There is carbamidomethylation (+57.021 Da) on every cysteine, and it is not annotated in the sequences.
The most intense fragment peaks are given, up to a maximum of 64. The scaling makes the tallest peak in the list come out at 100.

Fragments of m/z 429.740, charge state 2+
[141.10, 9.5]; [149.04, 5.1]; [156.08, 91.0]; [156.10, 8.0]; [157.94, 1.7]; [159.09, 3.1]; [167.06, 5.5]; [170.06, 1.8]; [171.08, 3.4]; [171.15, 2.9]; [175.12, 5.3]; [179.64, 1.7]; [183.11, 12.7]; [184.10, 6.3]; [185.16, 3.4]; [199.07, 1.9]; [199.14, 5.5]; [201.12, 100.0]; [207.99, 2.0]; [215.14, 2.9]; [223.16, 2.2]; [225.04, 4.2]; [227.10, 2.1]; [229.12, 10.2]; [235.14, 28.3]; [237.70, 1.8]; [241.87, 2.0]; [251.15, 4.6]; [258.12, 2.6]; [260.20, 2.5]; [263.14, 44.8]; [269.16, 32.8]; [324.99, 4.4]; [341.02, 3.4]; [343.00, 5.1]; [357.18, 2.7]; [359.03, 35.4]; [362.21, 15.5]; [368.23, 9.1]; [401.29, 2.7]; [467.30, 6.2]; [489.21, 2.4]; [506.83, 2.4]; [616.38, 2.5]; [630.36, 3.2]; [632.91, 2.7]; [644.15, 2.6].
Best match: DLYVVIH, probability 98%
Modifications: none; Elemental formula: C41H63N9O11; Calculated mass: 857.4647 Da; Matched intensity: 69%; Backbone bonds with an ion: 5 of 6; Protein match: Cytochrome b5 (MMYC01_200001, A0A150ASS5); Taxon: Madurella mycetomatis; Neutral mass: 857.465 Da
Peak assignments:
mz,ion
156.08,y1
269.16,y2
368.23,y3
467.30,y4
630.36,y5
229.12,b2
251.15,y2-H2O
201.12,a2
171.15,internal-VV-CO
199.14,internal-VV
235.14,internal-YV-CO
263.14,internal-YV
362.21,internal-YVV

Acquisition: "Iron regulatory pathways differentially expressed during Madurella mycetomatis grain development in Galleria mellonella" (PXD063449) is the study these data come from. Species sampled: Madurella mycetomatis. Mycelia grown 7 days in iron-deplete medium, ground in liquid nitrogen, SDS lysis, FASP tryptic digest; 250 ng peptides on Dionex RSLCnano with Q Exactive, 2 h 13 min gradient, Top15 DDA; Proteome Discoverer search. Cleaved with trypsin. Run on Q Exactive, fragmented with HCD.